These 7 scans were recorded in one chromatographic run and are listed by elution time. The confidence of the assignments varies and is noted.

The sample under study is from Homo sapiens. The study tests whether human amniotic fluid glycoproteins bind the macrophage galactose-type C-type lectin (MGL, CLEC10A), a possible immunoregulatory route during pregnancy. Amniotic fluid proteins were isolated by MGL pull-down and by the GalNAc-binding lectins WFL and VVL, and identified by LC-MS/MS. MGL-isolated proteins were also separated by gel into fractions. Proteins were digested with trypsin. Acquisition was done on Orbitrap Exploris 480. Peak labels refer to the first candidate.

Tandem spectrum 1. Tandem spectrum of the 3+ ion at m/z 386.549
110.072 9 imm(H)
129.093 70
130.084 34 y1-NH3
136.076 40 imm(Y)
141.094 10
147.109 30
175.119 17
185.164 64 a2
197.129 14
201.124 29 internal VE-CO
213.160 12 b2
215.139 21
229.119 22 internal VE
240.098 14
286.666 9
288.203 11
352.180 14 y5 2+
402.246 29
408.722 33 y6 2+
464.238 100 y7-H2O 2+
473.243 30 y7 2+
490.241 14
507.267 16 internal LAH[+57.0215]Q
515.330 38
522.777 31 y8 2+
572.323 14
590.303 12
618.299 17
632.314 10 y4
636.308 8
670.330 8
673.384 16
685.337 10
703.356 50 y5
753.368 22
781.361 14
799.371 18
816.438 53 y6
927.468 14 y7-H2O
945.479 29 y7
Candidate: LVELAH[+57.0215]QYK (0.70)

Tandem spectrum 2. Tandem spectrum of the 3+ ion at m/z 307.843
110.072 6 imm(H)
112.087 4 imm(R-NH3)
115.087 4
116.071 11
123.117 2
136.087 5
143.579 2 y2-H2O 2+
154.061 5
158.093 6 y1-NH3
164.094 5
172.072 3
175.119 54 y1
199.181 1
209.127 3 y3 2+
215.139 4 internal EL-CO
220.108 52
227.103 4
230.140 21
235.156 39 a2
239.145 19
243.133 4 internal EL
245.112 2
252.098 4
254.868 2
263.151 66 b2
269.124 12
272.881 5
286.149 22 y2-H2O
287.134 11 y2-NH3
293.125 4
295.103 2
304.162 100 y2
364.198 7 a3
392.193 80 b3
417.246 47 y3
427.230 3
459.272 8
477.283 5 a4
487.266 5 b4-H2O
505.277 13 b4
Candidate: [+26.0157]-VHELIER (0.85)
Modified residues: an acetaldehyde adduct on the N-terminus

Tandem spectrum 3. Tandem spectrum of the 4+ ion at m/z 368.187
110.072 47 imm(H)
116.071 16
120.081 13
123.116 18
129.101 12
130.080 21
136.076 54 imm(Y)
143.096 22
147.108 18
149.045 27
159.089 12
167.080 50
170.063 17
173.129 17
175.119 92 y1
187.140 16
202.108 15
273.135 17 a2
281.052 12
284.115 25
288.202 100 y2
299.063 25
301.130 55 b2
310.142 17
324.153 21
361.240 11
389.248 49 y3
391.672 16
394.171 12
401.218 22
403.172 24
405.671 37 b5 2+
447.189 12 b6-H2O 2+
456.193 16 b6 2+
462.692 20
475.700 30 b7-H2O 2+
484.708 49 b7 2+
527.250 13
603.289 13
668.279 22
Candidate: YHWEH[+57.0215]TGLTLR (0.50); or YHWE[+57.0215]HTGLTLR (0.15)
These differ only in where the modification sits.

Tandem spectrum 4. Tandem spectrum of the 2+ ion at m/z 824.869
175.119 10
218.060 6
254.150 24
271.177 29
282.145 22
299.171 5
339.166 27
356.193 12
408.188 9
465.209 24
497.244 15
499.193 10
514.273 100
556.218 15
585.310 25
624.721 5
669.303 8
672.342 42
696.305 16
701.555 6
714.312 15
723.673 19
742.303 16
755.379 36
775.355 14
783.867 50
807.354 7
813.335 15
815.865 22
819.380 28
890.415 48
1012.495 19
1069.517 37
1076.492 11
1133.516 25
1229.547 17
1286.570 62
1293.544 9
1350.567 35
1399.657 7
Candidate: unassigned

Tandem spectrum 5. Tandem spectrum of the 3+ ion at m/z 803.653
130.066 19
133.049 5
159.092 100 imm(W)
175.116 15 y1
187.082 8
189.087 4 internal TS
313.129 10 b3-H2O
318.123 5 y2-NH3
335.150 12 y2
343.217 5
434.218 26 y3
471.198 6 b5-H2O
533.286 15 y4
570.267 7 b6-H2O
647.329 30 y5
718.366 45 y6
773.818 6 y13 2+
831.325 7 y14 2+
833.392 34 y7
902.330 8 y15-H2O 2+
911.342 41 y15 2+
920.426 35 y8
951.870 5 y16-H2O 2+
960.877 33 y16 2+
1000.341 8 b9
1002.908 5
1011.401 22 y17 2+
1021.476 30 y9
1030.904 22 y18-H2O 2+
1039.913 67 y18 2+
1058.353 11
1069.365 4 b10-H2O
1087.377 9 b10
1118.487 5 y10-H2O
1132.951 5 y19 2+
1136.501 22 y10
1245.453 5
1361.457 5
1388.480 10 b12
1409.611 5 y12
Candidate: GSWGTVC[+57.0215]DDSWDTSDANVVC[+57.0215]R, carrying a sodium ion in place of a proton (+21.982 Da) at an undetermined site (0.90)

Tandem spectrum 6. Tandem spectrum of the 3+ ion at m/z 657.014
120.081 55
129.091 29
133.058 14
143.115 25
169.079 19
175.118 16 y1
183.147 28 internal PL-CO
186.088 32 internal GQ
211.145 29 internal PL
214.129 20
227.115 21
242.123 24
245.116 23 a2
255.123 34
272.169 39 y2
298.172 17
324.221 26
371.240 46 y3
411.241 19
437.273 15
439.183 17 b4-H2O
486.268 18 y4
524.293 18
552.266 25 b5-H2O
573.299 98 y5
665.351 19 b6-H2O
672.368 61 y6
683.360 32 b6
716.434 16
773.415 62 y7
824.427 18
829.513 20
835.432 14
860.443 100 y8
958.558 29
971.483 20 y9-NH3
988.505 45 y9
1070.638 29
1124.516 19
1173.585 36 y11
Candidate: E[+14.0157]ESPLLIGQQSTVSDVPR (0.45); or EE[+14.0157]SPLLIGQQSTVSDVPR (0.45)
These differ only in where the modification sits.

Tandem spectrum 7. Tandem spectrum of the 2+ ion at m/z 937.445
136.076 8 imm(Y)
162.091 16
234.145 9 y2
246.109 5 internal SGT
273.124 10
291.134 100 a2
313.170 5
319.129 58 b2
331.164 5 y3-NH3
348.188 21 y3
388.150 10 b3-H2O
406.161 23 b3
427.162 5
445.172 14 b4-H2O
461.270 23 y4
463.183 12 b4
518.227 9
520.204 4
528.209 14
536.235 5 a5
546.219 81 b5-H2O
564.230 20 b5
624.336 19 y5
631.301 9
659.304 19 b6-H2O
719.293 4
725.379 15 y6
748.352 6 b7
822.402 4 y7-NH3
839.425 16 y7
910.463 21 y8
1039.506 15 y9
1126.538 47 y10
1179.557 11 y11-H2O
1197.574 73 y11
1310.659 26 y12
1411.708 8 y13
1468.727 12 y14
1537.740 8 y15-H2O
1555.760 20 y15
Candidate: [+26.0157]-EYSGTIASEANTYLNSK (0.90)
Modified residues: an acetaldehyde adduct on the N-terminus